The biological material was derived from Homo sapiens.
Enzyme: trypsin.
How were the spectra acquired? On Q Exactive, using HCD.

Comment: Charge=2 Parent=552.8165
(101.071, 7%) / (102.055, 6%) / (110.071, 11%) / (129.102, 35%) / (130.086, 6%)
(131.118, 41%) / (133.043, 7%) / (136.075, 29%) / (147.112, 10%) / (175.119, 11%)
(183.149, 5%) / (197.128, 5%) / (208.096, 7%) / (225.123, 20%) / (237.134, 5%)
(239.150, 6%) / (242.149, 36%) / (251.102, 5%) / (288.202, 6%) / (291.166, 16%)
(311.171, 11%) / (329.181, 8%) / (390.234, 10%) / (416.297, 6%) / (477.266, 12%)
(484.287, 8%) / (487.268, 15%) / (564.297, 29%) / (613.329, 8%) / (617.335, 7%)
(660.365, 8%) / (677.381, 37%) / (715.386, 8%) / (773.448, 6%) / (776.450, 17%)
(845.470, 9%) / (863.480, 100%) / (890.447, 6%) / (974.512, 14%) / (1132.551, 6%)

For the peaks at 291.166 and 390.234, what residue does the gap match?
The interval measures 99.068 and matches valine (V), residue mass 99.068.

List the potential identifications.
LQSVLSSVGSK
Estimated confidence: near certain

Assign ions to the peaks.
{"imm(Q)": 101.071, "y1-H2O": 129.102, "y1-NH3": 130.086, "y1": 147.112, "b2-NH3": 225.123, "b2": 242.149, "y3": 291.166, "b3-H2O": 311.171, "b3": 329.181, "y4": 390.234, "y5": 477.266, "y10-H2O++": 487.268, "y6": 564.297, "y7": 677.381, "y8": 776.450, "y9-H2O": 845.470, "y9": 863.480, "y10-NH3": 974.512}